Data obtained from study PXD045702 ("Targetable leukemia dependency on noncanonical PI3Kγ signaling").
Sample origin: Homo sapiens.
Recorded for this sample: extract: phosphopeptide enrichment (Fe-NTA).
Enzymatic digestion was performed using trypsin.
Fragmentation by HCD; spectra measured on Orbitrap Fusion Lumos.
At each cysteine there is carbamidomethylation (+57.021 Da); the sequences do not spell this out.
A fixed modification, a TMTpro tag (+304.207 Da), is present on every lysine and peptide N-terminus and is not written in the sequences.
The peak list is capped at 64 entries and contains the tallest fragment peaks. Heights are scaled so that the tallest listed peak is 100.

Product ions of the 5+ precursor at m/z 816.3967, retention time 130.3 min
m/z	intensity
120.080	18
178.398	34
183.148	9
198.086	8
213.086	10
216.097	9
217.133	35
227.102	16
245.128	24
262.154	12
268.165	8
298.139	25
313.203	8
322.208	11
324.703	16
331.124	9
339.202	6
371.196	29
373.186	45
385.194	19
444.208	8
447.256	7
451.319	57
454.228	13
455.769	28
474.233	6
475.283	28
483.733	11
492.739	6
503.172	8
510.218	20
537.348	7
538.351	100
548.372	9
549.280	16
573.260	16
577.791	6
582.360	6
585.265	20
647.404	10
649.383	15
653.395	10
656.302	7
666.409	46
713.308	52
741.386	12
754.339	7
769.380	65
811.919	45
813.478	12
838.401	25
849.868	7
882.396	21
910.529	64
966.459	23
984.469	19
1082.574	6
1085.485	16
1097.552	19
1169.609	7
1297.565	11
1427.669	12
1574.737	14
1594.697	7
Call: ST(ph)PVSQLGSADFPEAPDPFQPLGADSGDPFQSK
Confidence in the match: 70%
Alternatives: S(ph)TPVSQLGSADFPEAPDPFQPLGADSGDPFQSK 20%
The fragments leave the site open.
From protein: Epidermal growth factor receptor substrate 15-like 1 (EPS15L1, Q9UBC2)
Protein's organism: Homo sapiens
Peak labels (first sequence):
- 120.080: Imm-F
- 198.086: internal SQ-H2O
- 213.086: internal PD
- 216.097: internal SQ
- 217.133: internal FP-CO
- 227.102: internal PE
- 245.128: internal FP
- 268.165: internal PLG
- 298.139: internal PEA
- 324.703: y3-H2O^2
- 331.124: internal GSAD
- 339.202: internal QPL
- 373.186: internal PFQ
- 447.256: y5-NH3^2
- 451.319: y1
- 454.228: internal PLGAD
- 455.769: y5^2
- 475.283: b2-H3PO4
- 510.218: internal PEAPD
- 538.351: y2
- 573.260: b2
- 585.265: internal PDPFQ
- 649.383: y3-NH3
- 666.409: y3
- 741.386: a4
- 769.380: b4
- 811.919: y13^2
- 813.478: y4
- 838.401: b5-H2O
- 910.529: y5
- 966.459: b6-H2O
- 984.469: b6
- 1082.574: y7
- 1097.552: b7
- 1169.609: y8
- 1427.669: b11
- 1574.737: b12